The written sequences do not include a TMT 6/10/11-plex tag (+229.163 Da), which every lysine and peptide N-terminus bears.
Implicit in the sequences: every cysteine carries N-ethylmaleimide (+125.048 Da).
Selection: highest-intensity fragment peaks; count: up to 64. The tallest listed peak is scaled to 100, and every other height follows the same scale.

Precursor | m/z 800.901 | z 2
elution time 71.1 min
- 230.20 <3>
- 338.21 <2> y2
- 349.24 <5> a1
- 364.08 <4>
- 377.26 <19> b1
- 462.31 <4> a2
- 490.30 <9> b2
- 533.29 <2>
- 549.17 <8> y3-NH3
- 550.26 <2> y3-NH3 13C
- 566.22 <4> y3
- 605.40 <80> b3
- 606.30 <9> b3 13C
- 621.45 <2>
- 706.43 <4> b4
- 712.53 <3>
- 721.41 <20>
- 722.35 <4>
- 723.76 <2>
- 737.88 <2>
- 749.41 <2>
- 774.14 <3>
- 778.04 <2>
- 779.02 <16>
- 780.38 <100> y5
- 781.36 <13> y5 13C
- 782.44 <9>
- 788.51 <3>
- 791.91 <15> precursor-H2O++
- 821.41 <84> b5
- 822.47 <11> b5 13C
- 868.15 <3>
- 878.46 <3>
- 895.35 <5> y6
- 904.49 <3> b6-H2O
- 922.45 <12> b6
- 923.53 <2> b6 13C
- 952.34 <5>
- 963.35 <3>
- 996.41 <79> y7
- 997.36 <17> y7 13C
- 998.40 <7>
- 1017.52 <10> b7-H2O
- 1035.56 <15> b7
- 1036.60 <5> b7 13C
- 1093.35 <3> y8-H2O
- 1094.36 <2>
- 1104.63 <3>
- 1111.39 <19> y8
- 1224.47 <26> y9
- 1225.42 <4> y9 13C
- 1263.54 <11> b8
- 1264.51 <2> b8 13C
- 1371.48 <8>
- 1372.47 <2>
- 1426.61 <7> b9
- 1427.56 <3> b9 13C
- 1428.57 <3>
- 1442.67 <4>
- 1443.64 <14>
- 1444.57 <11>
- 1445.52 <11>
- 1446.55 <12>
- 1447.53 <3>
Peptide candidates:
  FLDTDTICYR	secure
Mods: only the fixed ones
Theoretical neutral mass: 1599.7806 Da
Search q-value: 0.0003
Protein match: ATP synthase mitochondrial F1 complex assembly factor 2 (Atpaf2, Q91YY4)
Taxon: Mus musculus
Order taken from the database: none

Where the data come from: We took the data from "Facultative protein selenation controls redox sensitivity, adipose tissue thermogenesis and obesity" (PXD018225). Organism(s): Mus musculus. Protein cleavage by trypsin. Instrument: LTQ Orbitrap Velos (fragmentation by CID). The fragment scans are low resolution (about ±0.5 m/z).